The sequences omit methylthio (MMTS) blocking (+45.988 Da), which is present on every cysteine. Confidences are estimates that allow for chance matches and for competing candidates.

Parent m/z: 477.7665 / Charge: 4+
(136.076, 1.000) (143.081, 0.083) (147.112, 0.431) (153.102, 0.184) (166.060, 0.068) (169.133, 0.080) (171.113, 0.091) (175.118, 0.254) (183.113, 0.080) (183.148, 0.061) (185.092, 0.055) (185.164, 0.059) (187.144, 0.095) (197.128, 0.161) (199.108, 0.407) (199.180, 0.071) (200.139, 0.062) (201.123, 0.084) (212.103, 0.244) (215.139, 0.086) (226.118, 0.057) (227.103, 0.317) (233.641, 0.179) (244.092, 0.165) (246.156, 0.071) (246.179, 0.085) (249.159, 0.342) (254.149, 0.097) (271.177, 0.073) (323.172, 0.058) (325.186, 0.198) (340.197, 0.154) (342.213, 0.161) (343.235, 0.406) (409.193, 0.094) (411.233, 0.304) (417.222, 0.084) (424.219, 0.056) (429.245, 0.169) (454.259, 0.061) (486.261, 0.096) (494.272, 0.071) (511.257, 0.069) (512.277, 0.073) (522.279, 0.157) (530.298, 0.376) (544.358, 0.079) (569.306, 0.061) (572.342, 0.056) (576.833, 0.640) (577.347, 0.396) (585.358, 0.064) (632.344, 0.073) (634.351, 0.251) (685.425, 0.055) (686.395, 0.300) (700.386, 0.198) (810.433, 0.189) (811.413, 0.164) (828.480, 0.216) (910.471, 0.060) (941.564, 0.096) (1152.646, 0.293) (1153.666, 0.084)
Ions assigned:
mz,ion
576.833,y10++
147.112,y1
343.235,y3
411.233,b5-H2O
828.480,y7
325.186,b4-NH3
700.386,y6
810.433,y15-H2O++
429.245,b5
342.213,b4
254.149,b3-NH3
941.564,y8
246.179,y2
183.113,b2-NH3
512.277,b6-H2O
271.177,b3
632.344,y11-H2O++
585.358,y5
200.139,b2
Interpretation: KAAASTPEPNLKDLEPVK
Conf.: 99%
Next best: none found
PTMs: none; Formula: C84H142N22O28; Calculated mass: 1907.0364 Da; Share of listed intensity explained: 33%; Cleavages seen: 12 of 17; From protein: Actin cytoskeleton-regulatory complex protein SLA1 (SLA1, P32790); Location: 813-830; Measured neutral mass: 1907.037 Da; Order not fixed by the main ion series: K1-A2, T6-E8, P9-N10, L14-E15

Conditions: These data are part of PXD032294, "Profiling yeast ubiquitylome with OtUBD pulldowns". The biological material was derived from Saccharomyces cerevisiae. The sample: material: whole cell lysate, affinity pulldown eluate; medium: YPD; time: mid-exponential phase. The proteins were cleaved with trypsin. Analysis was carried out on Q Exactive.